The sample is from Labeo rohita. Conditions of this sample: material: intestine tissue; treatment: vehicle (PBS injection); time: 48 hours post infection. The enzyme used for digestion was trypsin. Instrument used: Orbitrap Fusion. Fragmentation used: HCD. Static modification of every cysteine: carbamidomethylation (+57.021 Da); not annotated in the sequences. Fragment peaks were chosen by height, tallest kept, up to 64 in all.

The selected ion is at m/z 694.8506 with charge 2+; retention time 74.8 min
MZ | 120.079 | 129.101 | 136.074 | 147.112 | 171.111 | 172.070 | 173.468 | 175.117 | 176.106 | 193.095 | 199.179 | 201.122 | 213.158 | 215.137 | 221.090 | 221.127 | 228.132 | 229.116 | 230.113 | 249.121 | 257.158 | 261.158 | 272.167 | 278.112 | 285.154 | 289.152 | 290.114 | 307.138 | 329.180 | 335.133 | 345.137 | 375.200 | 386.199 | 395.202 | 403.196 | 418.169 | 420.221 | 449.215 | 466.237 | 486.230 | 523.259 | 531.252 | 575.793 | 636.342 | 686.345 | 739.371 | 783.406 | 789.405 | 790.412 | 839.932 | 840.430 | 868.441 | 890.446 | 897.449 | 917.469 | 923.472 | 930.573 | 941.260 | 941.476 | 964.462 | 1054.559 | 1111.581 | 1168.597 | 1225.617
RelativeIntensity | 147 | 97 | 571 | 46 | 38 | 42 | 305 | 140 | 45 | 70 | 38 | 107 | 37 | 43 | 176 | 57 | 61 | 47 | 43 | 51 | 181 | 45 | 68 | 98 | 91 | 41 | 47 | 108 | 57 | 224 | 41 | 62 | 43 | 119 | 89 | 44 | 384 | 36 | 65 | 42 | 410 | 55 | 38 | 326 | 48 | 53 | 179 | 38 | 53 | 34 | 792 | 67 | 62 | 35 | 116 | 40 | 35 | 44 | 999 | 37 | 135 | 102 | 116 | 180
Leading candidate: YGGGLTGFLGAGYR (0.99)
Modified residues: none | Formula: C64H93N17O18 | Monoisotopic mass: 1387.6884 Da | Mass error: -1.3 ppm | Share of listed intensity explained: 68% | Backbone bonds with an ion: 12 of 13 | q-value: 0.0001 | Measured neutral mass: 1387.687 Da | Residues the ladder does not order: G12-Y13
Assigned peaks:
- 120.079: immonium F
- 136.074: immonium Y
- 171.111: internal GL
- 172.070: internal GGG
- 175.117: y1
- 193.095: a2
- 215.137: internal LT
- 221.090: b2
- 228.132: internal GGL
- 261.158: internal FL
- 278.112: b3
- 285.154: internal GGGL
- 307.138: a4
- 329.180: internal GGLT
- 335.133: b4
- 375.200: internal GFLG
- 395.202: y3
- 449.215: y4-NH3
- 466.237: y4
- 523.259: y5
- 531.252: b6-H2O
- 636.342: y6
- 783.406: y7
- 840.430: y8
- 941.476: y9
- 1054.559: y10
- 1111.581: y11
- 1168.597: y12
- 1225.617: y13